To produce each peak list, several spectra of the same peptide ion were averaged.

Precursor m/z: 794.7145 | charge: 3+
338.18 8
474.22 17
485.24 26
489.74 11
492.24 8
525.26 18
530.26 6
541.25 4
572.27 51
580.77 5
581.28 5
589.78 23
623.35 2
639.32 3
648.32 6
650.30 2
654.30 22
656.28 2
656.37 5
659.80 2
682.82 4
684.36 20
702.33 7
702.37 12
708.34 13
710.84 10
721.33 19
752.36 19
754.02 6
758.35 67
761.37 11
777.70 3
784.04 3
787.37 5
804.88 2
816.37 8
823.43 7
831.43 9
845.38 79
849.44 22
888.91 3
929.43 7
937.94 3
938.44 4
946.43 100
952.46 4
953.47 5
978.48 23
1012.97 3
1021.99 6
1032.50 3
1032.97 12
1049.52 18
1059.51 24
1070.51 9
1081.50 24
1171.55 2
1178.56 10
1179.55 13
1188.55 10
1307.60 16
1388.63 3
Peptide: EPPPAPLFEAEELTSW(+15.99)SFYR
Conf.: 90%
Runners-up: PEPPAPLFEAEELTSW(+15.99)SFYR - 5%
Modifications: oxidation on W16; Backbone bonds with an ion: 10 of 19; Order taken from the database: E1-A5, P6-L7, L13-W16, Y19-R20
Ion assignments (best match):
338.18 8 y2
474.22 17 b5-H2O
485.24 26 y3
489.74 11 ?
492.24 8 b5
525.26 18 ?
530.26 6 ?
541.25 4 ?
572.27 51 y4
580.77 5 ?
581.28 5 ?
589.78 23 ?
623.35 2 internal-PPAPLF
639.32 3 ?
648.32 6 ?
650.30 2 ?
654.30 22 ?
656.28 2 ?
656.37 5 ?
659.80 2 ?
682.82 4 ?
684.36 20 b7-H2O
702.33 7 ?
702.37 12 b7
708.34 13 ?
710.84 10 ?
721.33 19 ?
752.36 19 ?
754.02 6 ?
758.35 67 ?
761.37 11 ?
777.70 3 ?
784.04 3 ?
787.37 5 ?
804.88 2 ?
816.37 8 ?
823.43 7 ?
831.43 9 b8-H2O
845.38 79 ?
849.44 22 b8
888.91 3 ?
929.43 7 ?
937.94 3 ?
938.44 4 ?
946.43 100 ?
952.46 4 ?
953.47 5 ?
978.48 23 b9
1012.97 3 ?
1021.99 6 ?
1032.50 3 ?
1032.97 12 ?
1049.52 18 b10
1059.51 24 ?
1070.51 9 ?
1081.50 24 ?
1171.55 2 ?
1178.56 10 b11
1179.55 13 b11 M+1
1188.55 10 ?
1307.60 16 b12
1388.63 3 ?

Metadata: The specimen is from Zea mays. Spectra were acquired by CID fragmentation.